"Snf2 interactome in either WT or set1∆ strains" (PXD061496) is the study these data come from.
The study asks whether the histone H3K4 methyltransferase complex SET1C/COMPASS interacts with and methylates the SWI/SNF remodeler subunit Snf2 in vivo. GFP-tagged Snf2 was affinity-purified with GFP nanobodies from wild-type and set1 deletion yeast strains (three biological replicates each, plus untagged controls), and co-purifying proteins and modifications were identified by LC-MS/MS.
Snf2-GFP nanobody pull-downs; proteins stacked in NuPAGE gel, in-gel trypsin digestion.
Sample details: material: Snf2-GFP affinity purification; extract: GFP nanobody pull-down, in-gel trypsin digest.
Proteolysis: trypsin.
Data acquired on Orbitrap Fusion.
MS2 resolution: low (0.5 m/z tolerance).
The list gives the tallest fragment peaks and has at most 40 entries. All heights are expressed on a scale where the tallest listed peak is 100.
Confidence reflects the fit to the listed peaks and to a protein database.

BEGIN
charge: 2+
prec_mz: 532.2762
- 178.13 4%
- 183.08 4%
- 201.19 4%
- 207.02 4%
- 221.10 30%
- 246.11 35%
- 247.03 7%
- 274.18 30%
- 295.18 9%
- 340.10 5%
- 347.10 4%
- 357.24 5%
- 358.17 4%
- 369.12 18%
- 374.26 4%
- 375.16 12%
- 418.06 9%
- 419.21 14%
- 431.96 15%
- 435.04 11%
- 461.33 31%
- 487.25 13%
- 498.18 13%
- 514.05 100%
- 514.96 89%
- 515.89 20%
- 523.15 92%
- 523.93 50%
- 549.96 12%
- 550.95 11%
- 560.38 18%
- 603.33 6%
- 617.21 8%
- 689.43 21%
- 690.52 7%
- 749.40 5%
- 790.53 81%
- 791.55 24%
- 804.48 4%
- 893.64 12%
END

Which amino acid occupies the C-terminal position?
That is lysine (K).

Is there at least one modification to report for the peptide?
Yep: carbamidomethylation on C1.

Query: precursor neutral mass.
Computed: 1062.538 Da. Method: (m/z − 1.00728) × 2.

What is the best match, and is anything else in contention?
C(cam)LTEVSNLK
Chance of being right: 0.99

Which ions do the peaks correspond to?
[(246.11, "a2"), (274.18, "b2"), (347.10, "a3"), (374.26, "y3"), (375.16, "b3"), (461.33, "y4"), (523.15, "parent-H2O^2"), (560.38, "y5"), (603.33, "b5"), (689.43, "y6"), (690.52, "y6 M+1"), (790.53, "y7"), (791.55, "y7 M+1"), (804.48, "b7")]

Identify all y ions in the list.
y3, y4, y5, y6 and y7.

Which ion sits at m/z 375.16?
The signal at m/z 375.16 corresponds to b3, namely the first 3 residues (CLT), charge 1+.

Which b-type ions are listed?
b2, b3, b5 and b7.

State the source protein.
Exportin-1 (CRM1, P30822), residues 255 to 263.